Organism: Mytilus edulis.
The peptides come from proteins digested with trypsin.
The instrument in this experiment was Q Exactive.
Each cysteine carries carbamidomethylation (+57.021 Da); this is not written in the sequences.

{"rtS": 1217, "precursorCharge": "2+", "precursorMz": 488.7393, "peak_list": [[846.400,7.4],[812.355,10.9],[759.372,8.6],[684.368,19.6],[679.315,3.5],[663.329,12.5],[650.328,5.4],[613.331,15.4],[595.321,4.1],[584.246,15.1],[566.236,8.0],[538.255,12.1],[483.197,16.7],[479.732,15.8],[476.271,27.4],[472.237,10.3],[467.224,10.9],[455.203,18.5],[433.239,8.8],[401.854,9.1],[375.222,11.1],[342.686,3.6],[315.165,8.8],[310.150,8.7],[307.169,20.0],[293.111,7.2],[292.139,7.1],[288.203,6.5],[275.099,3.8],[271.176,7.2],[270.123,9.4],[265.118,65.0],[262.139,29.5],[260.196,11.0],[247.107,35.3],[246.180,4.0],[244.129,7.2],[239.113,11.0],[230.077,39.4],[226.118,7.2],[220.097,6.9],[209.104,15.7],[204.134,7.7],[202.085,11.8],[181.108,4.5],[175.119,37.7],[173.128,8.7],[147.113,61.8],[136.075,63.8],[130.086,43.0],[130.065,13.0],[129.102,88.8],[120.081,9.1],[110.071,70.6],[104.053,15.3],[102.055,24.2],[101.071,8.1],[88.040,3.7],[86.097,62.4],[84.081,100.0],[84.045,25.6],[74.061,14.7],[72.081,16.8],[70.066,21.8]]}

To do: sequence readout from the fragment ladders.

Precursor m/z = 488.7393, charge = 2+, neutral mass = 975.464 Da.

For the y series, read from the C-terminus and start from water plus a proton (19.018):
y1 147.113: +128.095 = K
y2 262.139: +115.026 = D
y3 375.222: +113.083 = L/I
y4 476.271: +101.049 = T
y5 613.331: +137.060 = H
y6 684.368: +71.037 = A
Intact peptide (MH+) less the final y ion: 292.10 = tentatively E + Y, order unknown

Sequence with mass gaps: (292.10 Da)AHTLDK. L = Leu or Ile.

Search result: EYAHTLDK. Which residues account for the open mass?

The gap of 292.10 is EY, calculated 292.106.
The whole peptide comes to 975.466 Da, against 975.464 measured.

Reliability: 0.99
Assigned peaks:
mz,ion
74.06,imm T
84.05,imm E-H2O
84.08,imm K-NH3
86.10,imm L/I
88.04,imm D
102.06,a1
110.07,imm H
129.10,y1-H2O
130.09,y1-NH3
136.08,imm Y
147.11,y1
181.11,internal-AH-CO
209.10,internal-AH
239.11,internal-HT
244.13,y2-H2O
262.14,y2
265.12,a2
275.10,b2-H2O
292.14,internal-AHT-H2O
293.11,b2
307.17,y5++
310.15,internal-AHT
342.69,y6++
375.22,y3
467.22,internal-HTLD
476.27,y4
479.73,p-H2O++
483.20,b4-H2O
584.25,b5-H2O
595.32,y5-H2O
613.33,y5
684.37,y6
812.36,b7-H2O